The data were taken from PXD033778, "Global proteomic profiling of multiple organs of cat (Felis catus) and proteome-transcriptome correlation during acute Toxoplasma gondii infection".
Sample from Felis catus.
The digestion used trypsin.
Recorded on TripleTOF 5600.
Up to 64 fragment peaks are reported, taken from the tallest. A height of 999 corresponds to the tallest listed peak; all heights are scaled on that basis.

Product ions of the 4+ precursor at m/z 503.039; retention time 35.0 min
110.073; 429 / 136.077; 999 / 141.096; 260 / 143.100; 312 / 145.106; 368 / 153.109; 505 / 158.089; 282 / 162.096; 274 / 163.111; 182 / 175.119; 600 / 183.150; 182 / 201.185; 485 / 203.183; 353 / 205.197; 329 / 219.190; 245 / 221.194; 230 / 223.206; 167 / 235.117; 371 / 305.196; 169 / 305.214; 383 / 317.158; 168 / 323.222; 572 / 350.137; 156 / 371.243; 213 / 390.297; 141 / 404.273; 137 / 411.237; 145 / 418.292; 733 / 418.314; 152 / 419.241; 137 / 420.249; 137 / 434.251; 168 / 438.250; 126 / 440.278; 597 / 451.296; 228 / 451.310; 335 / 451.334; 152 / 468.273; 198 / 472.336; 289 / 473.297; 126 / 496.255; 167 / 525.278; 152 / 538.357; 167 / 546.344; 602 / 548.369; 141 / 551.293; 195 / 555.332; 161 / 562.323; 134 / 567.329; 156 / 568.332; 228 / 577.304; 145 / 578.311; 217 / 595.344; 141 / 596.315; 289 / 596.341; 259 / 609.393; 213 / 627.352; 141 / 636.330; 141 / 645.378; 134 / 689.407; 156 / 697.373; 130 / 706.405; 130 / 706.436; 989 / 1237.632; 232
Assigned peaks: 175.119 y1 +R | 1237.632 y7 | 418.292 b1 +[+304.2054]-L | 390.297 a1 | 305.214 intact tag
Likeliest peptide: [+304.2054]-LQLLEEENK[+304.2054]ER
Est. probability: 90%
Chemical formula: C73[13C]14H149N23[15N]2O28; Backbone bonds with an ion: 3 of 10; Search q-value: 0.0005; Observed mass: 2008.127 Da